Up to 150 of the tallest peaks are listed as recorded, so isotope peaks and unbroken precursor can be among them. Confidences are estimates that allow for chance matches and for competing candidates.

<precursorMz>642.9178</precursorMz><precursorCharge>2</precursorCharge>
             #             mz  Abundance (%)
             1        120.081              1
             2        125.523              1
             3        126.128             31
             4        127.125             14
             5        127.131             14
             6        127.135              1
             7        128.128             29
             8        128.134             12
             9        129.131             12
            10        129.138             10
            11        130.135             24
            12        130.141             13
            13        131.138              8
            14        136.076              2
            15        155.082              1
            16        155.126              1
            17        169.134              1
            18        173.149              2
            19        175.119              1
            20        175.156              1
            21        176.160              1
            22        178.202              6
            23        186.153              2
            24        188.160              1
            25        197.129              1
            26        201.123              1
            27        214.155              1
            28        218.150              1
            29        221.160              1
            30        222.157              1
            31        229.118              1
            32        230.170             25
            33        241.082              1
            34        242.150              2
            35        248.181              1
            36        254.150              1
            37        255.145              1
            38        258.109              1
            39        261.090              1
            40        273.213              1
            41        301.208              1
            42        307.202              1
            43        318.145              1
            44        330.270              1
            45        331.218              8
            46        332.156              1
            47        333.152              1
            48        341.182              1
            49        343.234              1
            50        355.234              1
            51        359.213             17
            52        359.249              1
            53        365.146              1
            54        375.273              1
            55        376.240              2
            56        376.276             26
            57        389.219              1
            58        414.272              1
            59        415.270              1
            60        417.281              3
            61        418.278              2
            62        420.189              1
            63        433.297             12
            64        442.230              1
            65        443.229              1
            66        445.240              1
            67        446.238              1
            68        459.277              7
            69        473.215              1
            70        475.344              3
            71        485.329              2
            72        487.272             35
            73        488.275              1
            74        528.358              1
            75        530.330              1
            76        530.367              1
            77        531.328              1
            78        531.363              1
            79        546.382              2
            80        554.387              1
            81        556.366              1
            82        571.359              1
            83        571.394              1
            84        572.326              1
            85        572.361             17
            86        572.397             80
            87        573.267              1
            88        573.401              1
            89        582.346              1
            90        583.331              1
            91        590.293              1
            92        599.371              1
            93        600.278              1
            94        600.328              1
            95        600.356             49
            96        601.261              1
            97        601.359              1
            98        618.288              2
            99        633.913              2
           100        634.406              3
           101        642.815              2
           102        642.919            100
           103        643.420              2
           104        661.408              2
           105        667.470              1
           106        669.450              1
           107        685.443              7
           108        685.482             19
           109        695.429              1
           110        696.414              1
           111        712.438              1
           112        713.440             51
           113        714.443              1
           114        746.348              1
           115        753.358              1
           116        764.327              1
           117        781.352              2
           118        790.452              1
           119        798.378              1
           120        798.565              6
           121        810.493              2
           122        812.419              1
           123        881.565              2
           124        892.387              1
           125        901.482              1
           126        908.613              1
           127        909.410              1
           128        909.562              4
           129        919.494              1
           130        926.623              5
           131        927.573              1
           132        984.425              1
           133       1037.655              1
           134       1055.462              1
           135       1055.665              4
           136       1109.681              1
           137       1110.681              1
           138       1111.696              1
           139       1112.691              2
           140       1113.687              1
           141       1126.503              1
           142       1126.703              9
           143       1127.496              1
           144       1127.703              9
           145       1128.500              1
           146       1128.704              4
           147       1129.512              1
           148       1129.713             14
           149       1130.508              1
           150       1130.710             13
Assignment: (tmt)-EQLLPVK(tmt), 99%
PTMs: a TMT 6/10/11-plex tag on the N-terminus and a TMT 6/10/11-plex tag on K7 | Molecular formula: C54[13C]8H107N11[15N]2O15 | Monoisotopic mass: 1283.8219 Da | Bond coverage: 6 of 6 | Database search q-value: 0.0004 | Neutral mass: 1283.821 Da | Order taken from the database: none
Annotation:
126.128	reporter
127.125	reporter
127.131	reporter
127.135	reporter
128.128	reporter
128.134	reporter
129.131	reporter
129.138	reporter
130.135	reporter
130.141	reporter
131.138	reporter
169.134	internal PV-CO
197.129	internal PV
214.155	internal QL-CO
230.170	tag ion
242.150	internal QL
331.218	a1
355.234	internal QLL
359.213	b1
359.249	y1-NH3
376.276	y1
459.277	a2
475.344	y2
487.272	b2
488.275	b2 13C
554.387	y3-H2O
572.361	a3
572.397	y3
573.401	y3 13C
582.346	b3-H2O
583.331	b3-NH3
600.356	b3
601.359	b3 13C
633.913	parent-H2O(2+)
634.406	parent-NH3(2+)
642.919	parent(2+)
643.420	parent(2+) 13C
667.470	y4-H2O
685.443	a4
685.482	y4
695.429	b4-H2O
696.414	b4-NH3
713.440	b4
714.443	b4 13C
798.565	y5
810.493	b5
881.565	a6
909.562	b6
926.623	y6

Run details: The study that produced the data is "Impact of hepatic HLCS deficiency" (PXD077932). Source organism: Mus musculus. Recorded for this sample: run type: fraction series; material: liver; genotype: Hlcs floxed; time: 24 h fasted; tmt mix: eGFP-injected control and iCre-injected Hlcs liver knockout; fraction: 8. Enzyme used for proteolysis: trypsin. Fragmentation by HCD; spectra measured on Orbitrap Fusion Lumos.